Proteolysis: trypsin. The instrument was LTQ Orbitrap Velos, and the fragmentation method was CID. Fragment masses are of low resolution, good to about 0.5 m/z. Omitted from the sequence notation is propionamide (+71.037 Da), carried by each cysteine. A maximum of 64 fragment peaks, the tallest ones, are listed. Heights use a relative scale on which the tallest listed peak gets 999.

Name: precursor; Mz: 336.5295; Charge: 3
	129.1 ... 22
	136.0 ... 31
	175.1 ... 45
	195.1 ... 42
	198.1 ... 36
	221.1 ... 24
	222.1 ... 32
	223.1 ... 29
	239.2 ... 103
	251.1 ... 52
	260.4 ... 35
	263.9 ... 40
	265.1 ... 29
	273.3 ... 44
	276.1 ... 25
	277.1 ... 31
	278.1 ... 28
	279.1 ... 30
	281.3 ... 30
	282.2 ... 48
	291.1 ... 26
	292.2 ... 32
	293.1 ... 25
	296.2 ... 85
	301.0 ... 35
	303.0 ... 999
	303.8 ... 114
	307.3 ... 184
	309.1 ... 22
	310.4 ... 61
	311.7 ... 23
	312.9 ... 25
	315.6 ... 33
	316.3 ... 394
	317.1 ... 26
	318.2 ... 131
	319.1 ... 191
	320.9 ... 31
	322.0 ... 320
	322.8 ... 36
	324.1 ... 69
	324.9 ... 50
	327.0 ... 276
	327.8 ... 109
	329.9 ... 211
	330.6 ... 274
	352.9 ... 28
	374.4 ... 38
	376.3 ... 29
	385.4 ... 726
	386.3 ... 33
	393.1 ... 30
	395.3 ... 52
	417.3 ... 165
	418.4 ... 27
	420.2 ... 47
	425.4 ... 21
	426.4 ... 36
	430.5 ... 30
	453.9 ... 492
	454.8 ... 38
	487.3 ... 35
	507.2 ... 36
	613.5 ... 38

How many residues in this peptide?
Peptide length = 8 residues.

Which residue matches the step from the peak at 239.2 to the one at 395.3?
The interval measures 156.1 and matches arginine (R), residue mass 156.1.

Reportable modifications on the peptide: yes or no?
The answer is no.

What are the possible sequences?
THRPVIER
Confidence: 99%

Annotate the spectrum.
175.1: y1
239.2: b2
296.2: b5²⁺
303.0: y7³⁺
307.3: y5²⁺
330.6: precursor-H2O³⁺
385.4: y6²⁺
395.3: b3
417.3: y3
418.4: y3 M+1
453.9: y7²⁺
613.5: y5

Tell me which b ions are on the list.
b2, b3 and b5.

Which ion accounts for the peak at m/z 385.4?
Ion y6²⁺ is the peak at m/z 385.4: the last 6 residues (RPVIER), charge 2+.